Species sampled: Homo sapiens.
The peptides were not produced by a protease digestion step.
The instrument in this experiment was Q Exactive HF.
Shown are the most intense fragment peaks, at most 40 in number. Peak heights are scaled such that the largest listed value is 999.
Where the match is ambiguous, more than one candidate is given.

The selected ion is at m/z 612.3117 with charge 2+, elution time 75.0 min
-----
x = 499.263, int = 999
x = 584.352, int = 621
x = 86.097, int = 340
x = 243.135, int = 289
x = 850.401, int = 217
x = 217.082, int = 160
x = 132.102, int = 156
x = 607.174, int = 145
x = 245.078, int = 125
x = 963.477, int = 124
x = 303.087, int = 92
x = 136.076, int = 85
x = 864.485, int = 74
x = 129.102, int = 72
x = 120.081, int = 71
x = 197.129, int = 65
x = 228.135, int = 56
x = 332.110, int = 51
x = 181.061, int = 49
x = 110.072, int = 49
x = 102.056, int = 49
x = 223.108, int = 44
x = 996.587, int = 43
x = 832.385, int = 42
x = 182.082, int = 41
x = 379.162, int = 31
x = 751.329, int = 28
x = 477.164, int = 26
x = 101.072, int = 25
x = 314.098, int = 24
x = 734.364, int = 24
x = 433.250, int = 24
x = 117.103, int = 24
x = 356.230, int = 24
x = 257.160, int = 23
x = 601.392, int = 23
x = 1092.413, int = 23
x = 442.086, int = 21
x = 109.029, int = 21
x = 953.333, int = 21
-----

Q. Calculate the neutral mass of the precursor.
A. 1222.609 Da; that is (m/z − 1.00728) times 2.

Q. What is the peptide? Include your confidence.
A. DESYQKVIEL (99%)

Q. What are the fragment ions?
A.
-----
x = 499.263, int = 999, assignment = n/a
x = 584.352, int = 621, assignment = n/a
x = 86.097, int = 340, assignment = imm. L/I
x = 243.135, int = 289, assignment = y2-18
x = 850.401, int = 217, assignment = b7
x = 217.082, int = 160, assignment = a2
x = 132.102, int = 156, assignment = y1
x = 607.174, int = 145, assignment = n/a
x = 245.078, int = 125, assignment = b2
x = 963.477, int = 124, assignment = b8
x = 303.087, int = 92, assignment = n/a
x = 136.076, int = 85, assignment = imm. Y
x = 864.485, int = 74, assignment = n/a
x = 129.102, int = 72, assignment = n/a
x = 120.081, int = 71, assignment = n/a
x = 197.129, int = 65, assignment = n/a
x = 228.135, int = 56, assignment = n/a
x = 332.110, int = 51, assignment = b3
x = 181.061, int = 49, assignment = n/a
x = 110.072, int = 49, assignment = n/a
x = 102.056, int = 49, assignment = imm. E
x = 223.108, int = 44, assignment = n/a
x = 996.587, int = 43, assignment = n/a
x = 832.385, int = 42, assignment = b7-18
x = 182.082, int = 41, assignment = n/a
x = 379.162, int = 31, assignment = internal SYQ
x = 751.329, int = 28, assignment = b6
x = 477.164, int = 26, assignment = b4-18
x = 101.072, int = 25, assignment = imm. Q
x = 314.098, int = 24, assignment = b3-18
x = 734.364, int = 24, assignment = n/a
x = 433.250, int = 24, assignment = n/a
x = 117.103, int = 24, assignment = n/a
x = 356.230, int = 24, assignment = internal QKV
x = 257.160, int = 23, assignment = n/a
x = 601.392, int = 23, assignment = y5
x = 1092.413, int = 23, assignment = n/a
x = 442.086, int = 21, assignment = n/a
x = 109.029, int = 21, assignment = n/a
x = 953.333, int = 21, assignment = n/a
-----

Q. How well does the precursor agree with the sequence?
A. The calculated m/z equals 612.3113; accordingly, the error equals +0.6 ppm.

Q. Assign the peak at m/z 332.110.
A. That peak, m/z 332.110, is b3: the first 3 residues (DES), charge 1+.